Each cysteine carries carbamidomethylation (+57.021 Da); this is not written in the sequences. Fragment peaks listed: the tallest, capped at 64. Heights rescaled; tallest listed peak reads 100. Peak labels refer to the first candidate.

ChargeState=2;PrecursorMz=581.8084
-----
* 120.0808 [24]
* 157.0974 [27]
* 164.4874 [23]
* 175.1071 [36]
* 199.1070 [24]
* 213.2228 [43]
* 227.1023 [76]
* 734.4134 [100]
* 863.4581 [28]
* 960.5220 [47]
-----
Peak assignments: 120.0808 [Imm-F], 175.1071 [a2], 199.1070 [internal-TP], 227.1023 [internal-PE], 734.4134 [y6], 863.4581 [y7], 960.5220 [y8]
Hits:
  TTPEFLEGLR (90%)
Chemical formula: C52H83N13O17 | Theoretical neutral mass: 1161.6030 Da | Backbone bonds with an ion: 3 of 9 | Protein: GntR family transcriptional regulator (PWF71_02420, A0AAJ6AP43) | Location: 103-112 | Neutral mass: 1161.602 Da | Order taken from the database: F5-R10

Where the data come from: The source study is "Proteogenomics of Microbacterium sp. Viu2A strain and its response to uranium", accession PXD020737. The biological source of the sample is Microbacterium sp. Experimental condition: strain: Viu2A. Cleaved with trypsin. Instrument used: Q Exactive HF.